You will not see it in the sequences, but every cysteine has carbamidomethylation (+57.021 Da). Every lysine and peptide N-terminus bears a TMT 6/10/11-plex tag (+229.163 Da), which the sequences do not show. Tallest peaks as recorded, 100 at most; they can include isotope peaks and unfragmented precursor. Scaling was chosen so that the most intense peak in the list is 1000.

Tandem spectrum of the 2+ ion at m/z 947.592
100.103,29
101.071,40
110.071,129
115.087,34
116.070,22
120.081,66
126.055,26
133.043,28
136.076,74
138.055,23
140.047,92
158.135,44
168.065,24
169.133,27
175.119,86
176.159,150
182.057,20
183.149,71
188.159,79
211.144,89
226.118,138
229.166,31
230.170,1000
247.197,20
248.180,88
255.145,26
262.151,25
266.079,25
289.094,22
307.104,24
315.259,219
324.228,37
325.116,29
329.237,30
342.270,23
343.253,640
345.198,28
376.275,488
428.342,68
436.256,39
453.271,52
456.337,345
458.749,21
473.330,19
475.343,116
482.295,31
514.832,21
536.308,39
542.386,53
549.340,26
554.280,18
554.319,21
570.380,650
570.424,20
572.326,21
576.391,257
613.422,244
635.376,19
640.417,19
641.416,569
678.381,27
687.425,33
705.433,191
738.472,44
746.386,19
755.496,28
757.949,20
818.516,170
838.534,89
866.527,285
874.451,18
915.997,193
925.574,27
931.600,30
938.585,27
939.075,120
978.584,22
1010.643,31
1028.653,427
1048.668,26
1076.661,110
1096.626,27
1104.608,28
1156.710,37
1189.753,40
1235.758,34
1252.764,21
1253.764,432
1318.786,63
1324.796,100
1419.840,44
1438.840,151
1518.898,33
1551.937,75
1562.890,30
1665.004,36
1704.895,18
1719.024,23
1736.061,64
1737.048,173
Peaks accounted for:
| m/z | ion |
|---|---|
| 376.28 | y(1) |
| 475.34 | y(2) |
| 576.39 | y(3) |
| 705.43 | y(4) |
| 818.52 | y(5) |
| 931.60 | y(6) |
| 1028.65 | y(7) |
| 514.83 | y(7)(2+) |
| 1156.71 | y(8) |
| 1253.76 | y(9) |
| 1324.80 | y(10) |
| 1438.84 | y(11) |
| 1551.94 | y(12) |
| 343.25 | b(1) |
| 456.34 | b(2) |
| 570.38 | b(3) |
| 641.42 | b(4) |
| 738.47 | b(5) |
| 866.53 | b(6) |
| 1076.66 | b(8) |
| 1189.75 | b(9) |
| 1318.79 | b(10) |
| 1419.84 | b(11) |
| 1518.90 | b(12) |
| 687.43 | y(4)-H2O |
| 1010.64 | y(7)-H2O |
| 1235.76 | y(9)-H2O |
| 315.26 | a(1) |
| 428.34 | a(2) |
| 542.39 | a(3) |
| 613.42 | a(4) |
| 838.53 | a(6) |
| 1048.67 | a(8) |
| 938.59 | prec-H2O(2+) |
| 939.08 | prec-NH3(2+) |
| 183.15 | int(PI-CO) |
| 211.14 | int(PI) |
| 226.12 | int(PQ) |
| 324.23 | int(PII) |
| 436.26 | int(PQPI) |
| 453.27 | int(PIIE) |
| 549.34 | int(PQPII) |
| 554.32 | int(PIIET) |
| 678.38 | int(PQPIIE) |
| 101.07 | immonium Q |
| 230.17 | whole tag |
Ranked matches: {"LINAPQPIIETVK": 0.99}
Modified residues: only the fixed ones | Molecular formula: C82[13C]8H154N18[15N]2O23 | Explained intensity: 77% | Bonds covered: 12 of 12 | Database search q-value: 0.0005 | Source protein: Uncharacterized protein (NEMVEDRAFT_v1g140667, A7T0Q1) | Organism: Nematostella vectensis | Order not shown by the fragments: none

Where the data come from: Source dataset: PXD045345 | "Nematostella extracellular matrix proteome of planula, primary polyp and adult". The sample material stems from Nematostella vectensis. The sample: material: decellularized mesoglea (extracellular matrix). Digestion protease: trypsin. Note that the instrument was Q Exactive.